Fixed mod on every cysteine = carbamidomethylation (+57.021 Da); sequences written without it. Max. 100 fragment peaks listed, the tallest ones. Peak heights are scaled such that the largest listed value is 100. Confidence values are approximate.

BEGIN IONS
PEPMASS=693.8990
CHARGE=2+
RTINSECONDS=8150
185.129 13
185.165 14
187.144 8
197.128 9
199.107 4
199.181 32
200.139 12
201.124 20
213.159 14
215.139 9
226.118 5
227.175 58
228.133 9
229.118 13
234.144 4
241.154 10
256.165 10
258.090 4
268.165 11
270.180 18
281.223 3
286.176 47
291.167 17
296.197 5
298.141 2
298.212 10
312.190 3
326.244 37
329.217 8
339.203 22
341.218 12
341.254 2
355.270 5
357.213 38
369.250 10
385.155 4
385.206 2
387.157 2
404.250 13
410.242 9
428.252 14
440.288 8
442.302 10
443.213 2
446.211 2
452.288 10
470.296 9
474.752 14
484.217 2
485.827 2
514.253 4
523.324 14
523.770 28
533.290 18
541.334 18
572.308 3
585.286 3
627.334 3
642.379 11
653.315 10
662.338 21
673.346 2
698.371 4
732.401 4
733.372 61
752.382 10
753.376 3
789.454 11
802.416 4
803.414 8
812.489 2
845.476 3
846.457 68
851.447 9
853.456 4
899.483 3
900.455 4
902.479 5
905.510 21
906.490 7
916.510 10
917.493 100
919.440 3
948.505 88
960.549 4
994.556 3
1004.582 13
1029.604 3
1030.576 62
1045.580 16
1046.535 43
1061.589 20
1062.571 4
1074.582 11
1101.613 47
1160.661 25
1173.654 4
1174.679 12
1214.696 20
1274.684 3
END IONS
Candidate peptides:
#1 TALALAIAQ[Deamidated]ELGSK: 99%
Modifications: deamidation on Q9; Formula: C61H107N15O21; Theoretical neutral mass: 1385.7766 Da; Explained intensity: 46%; From protein: RuvB-like 1 (RUVBL1, Q9Y265); Location: 77-90
Peak identities: 234.144: y2, 291.167: y3, 404.250: y4, 533.290: y5, 662.338: y6, 733.372: y7, 846.457: y8, 917.493: y9, 1030.576: y10, 1101.613: y11, 1214.696: y12, 286.176: b3, 357.213: b4, 470.296: b5, 541.334: b6, 899.483: y9-H2O, 268.165: b3-H2O, 339.203: b4-H2O, 452.288: b5-H2O, 523.324: b6-H2O, 329.217: a4, 442.302: a5, 185.129: internal-AL, 256.165: internal-ALA, 298.212: internal-LAL, 369.250: internal-ALAL, 385.206: internal-AIAQ[Deamidated], 443.213: internal-IAQ[Deamidated]E

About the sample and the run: The sample is from Homo sapiens. Conditions of this sample: run type: fraction series; material: cell lysate tryptic digest; method: 2D SCX-RP UHPLC-MS/MS, long gradients; fraction: SCX 20 mM salt step. Proteins were proteolysed with trypsin. Fragmentation by HCD.